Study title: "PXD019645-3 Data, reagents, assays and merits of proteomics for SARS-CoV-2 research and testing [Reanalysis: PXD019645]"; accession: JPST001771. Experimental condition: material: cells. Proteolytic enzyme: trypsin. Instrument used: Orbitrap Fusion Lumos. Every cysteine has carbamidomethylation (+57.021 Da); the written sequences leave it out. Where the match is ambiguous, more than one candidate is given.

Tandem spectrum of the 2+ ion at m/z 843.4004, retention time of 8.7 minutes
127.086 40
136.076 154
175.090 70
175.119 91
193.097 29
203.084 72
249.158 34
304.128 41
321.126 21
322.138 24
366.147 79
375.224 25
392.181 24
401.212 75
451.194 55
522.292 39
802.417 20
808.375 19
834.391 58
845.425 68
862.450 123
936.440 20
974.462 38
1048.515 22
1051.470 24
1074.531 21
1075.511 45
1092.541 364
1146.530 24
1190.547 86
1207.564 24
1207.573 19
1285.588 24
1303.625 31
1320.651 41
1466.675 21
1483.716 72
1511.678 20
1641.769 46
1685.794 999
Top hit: AMYIDTEGTFRPER
Confidence in the match: near certain
Close rivals: none close
Mods: none
Molecular formula: C73H112N20O24S
Precursor mass error: -1.0 ppm
Intensity explained: 84%
Bond coverage: 7 of 13
Measured neutral mass: 1684.786 Da
Fragment ions:
ion	m/z
y1	175.119
y3	401.212
y7	862.450
y9	1092.541
y10	1207.573
y11	1320.651
y12	1483.716
b2	203.084
b3	366.147
b11	1285.588
b13	1511.678
y7-NH3	845.425
y8-NH3	974.462
y9-H2O	1074.531
y9-NH3	1075.511
y10-NH3	1190.547
y11-NH3	1303.625
y12-NH3	1466.675
a2	175.090
prec-H2O^2	834.391
prec	1685.794
internal YID	392.181
Imm-Y	136.076